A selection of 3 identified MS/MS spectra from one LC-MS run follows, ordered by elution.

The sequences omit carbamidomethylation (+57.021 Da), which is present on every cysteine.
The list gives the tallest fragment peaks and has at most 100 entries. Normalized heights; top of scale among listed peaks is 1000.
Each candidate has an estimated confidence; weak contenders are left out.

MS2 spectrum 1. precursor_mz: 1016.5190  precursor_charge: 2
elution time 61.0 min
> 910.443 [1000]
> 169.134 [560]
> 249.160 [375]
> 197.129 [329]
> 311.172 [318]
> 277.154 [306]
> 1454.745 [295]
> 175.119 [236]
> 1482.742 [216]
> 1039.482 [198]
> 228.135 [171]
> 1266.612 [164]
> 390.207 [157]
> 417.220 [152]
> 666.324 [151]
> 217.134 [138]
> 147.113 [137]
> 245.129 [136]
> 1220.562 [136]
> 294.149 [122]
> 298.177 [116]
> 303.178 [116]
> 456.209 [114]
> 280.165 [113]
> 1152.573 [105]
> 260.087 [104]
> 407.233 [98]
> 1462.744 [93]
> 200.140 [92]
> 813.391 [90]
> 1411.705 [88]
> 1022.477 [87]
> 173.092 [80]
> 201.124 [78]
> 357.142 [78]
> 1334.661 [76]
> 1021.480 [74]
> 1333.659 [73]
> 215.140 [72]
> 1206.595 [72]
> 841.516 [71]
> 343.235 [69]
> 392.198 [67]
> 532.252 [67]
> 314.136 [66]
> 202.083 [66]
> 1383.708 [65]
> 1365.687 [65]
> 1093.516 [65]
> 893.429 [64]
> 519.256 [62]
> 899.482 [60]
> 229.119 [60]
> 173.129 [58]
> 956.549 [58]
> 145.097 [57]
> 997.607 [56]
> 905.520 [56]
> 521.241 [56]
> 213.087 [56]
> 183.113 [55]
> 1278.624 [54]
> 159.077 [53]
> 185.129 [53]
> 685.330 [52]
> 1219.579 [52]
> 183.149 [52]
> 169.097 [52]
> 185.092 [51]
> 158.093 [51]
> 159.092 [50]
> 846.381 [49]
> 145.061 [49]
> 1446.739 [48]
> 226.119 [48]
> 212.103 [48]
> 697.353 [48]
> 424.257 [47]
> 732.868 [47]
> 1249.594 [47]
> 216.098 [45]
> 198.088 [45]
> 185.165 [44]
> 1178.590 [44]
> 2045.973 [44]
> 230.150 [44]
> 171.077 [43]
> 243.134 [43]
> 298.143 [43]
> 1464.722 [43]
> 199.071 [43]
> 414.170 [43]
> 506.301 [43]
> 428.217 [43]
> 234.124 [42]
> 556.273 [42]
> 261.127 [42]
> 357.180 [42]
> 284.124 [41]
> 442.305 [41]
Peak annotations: 147.113 = y1 +K, 294.149 = y2 +M[+15.9949], 407.233 = y3 +L, 506.301 = y4 +V, 905.520 = y9, 145.061 = b2 +SG, 260.087 = b3 +D, 357.142 = b4 +P, 456.209 = b5 +V, 230.150 = y2-CH4SO, 343.235 = y3-CH4SO, 390.207 = y3-NH3, 442.305 = y4-CH4SO, 841.516 = y9-CH4SO, 997.607 = y11-CH4SO, 428.217 = a5
Sequences that fit:
1. SGDPVTADDLGVGGALTVLM[+15.9949]K (confidence 90%)
Monoisotopic mass: 2031.0194 Da

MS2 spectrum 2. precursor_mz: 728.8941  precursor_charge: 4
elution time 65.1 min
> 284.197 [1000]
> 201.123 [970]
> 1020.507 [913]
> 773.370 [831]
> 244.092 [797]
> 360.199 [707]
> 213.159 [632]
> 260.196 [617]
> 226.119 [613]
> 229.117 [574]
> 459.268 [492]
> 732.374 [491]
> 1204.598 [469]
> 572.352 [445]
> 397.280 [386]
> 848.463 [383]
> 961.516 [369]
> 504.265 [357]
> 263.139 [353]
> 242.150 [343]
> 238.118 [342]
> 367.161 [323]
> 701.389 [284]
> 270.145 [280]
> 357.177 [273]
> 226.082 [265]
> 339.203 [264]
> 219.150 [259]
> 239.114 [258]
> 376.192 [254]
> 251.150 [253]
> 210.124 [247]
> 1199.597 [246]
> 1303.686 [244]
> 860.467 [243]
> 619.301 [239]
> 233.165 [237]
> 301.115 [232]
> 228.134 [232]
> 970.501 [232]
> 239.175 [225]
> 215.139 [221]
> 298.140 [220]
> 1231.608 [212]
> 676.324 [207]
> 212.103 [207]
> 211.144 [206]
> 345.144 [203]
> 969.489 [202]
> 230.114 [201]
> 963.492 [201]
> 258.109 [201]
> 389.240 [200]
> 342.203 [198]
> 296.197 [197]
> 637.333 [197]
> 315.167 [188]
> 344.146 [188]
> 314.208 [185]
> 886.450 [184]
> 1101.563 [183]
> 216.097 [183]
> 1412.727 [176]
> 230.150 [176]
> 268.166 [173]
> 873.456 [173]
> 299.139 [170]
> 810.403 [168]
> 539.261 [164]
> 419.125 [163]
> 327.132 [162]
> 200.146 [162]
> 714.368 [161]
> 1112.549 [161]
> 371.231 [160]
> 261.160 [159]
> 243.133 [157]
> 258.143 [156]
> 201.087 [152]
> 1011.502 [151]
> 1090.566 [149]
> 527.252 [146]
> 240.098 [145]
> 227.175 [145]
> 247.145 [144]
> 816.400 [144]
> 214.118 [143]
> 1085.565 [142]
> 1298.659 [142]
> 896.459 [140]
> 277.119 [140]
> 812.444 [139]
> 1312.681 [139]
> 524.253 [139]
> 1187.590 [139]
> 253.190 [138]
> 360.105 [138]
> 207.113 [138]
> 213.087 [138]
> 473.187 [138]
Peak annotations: 260.196 = y2 +IK, 389.240 = y3 +E, 504.265 = y4 +D, 619.301 = y5 +D, 732.374 = y6 +L, 961.516 = y8 +TK, 1090.566 = y9 +E, 1204.598 = y10 +N, 1303.686 = y11 +V, 970.501 = y17++, 860.467 = b9, 371.231 = y3-H2O, 714.368 = y6-H2O, 1187.590 = y10-NH3
Sequences that fit:
1. VVVSTSSSLLHTAVDLVNETKLDDEIK (confidence 90%)
Monoisotopic mass: 2911.5390 Da

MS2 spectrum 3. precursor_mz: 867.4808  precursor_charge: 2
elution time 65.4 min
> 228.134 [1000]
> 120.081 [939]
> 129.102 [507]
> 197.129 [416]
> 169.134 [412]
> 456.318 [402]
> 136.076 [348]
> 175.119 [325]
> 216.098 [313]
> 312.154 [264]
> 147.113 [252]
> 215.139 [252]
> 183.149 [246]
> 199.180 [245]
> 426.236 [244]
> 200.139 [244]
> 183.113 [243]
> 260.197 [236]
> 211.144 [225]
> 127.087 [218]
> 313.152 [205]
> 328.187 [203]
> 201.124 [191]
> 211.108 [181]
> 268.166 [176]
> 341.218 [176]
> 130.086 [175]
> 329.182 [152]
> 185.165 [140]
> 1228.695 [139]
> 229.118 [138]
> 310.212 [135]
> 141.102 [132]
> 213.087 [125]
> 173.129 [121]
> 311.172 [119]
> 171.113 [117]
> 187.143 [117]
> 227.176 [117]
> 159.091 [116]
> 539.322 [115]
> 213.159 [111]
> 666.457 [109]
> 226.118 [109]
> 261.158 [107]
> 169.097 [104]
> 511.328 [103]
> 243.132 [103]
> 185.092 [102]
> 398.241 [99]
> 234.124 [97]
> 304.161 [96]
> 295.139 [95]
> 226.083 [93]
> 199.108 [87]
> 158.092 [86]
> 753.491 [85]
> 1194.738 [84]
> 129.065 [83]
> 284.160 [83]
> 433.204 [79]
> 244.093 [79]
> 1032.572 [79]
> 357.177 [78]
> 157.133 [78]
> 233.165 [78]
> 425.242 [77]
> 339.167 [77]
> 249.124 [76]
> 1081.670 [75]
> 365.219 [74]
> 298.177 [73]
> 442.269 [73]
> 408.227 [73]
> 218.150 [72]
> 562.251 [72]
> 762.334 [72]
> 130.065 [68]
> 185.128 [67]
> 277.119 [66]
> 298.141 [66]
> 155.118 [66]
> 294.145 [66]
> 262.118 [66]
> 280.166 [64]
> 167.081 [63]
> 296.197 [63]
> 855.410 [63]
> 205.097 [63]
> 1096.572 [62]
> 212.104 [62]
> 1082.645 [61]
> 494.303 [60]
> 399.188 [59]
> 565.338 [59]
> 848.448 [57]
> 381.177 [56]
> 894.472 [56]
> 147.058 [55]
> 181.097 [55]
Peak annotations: 147.113 = y1 +K, 218.150 = y2 +A, 365.219 = y3 +F, 565.338 = y5 +SL, 1096.572 = y10, 228.134 = b2 +LN, 341.218 = b3 +L, 442.269 = b4 +T, 539.322 = b5 +P, 129.102 = y1-H2O, 130.086 = y1-NH3, 201.124 = y2-NH3, 848.448 = y8-CH4SO, 1032.572 = y10-CH4SO, 1228.695 = y12-CH4SO, 211.108 = b2-NH3, 425.242 = b4-NH3, 200.139 = a2, 511.328 = a5, 268.166 = int(PVA), 280.166 = int(TPV-H2O), 298.177 = int(TPV), 311.172 = int(NLT-H2O), 329.182 = int(NLT), 426.236 = int(NLTP), 120.081 = immonium F
Sequences that fit:
1. LNLTPVALM[+15.9949]EASLFAK (confidence 99%)
Monoisotopic mass: 1732.9433 Da

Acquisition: Digest: trypsin. Fragmentation type: HCD.